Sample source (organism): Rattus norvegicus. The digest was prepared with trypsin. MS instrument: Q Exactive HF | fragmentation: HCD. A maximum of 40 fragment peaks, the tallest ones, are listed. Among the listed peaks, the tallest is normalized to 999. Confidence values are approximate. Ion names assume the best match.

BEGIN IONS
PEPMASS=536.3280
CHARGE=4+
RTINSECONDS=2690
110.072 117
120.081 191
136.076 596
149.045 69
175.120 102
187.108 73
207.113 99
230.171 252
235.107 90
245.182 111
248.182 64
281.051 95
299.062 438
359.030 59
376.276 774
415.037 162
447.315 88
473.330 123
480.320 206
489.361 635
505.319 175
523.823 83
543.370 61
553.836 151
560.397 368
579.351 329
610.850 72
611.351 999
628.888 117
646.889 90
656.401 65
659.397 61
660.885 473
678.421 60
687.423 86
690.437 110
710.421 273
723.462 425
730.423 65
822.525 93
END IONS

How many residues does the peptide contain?
The peptide is 13 residues long.

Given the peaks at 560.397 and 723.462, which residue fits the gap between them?
The observed gap, 163.065, agrees with the residue mass of tyrosine (Y), 163.063.

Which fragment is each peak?
611.351: b7^2 | 376.276: y1 | 489.361: y2 | 136.076: imm Y | 660.885: b8^2 | 723.462: y4 | 560.397: y3 | 710.421: b9^2 | 230.171: tag ion | 480.320: b5^2 | 553.836: b6^2 | 245.182: y2^2 | 207.113: internal YA-CO | 822.525: y5 | 235.107: internal YA | 543.370: y3-NH3

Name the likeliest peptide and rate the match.
[TMT6plex]-K[TMT6plex]TVTAM[Oxidation]DVVYALK[TMT6plex] 99%

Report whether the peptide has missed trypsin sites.
The number of missed sites is 1: after K1.

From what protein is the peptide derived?
Histone H4 (H4c2, P62804), residues 80 to 92.

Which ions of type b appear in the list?
b5, b6, b7, b8 and b9.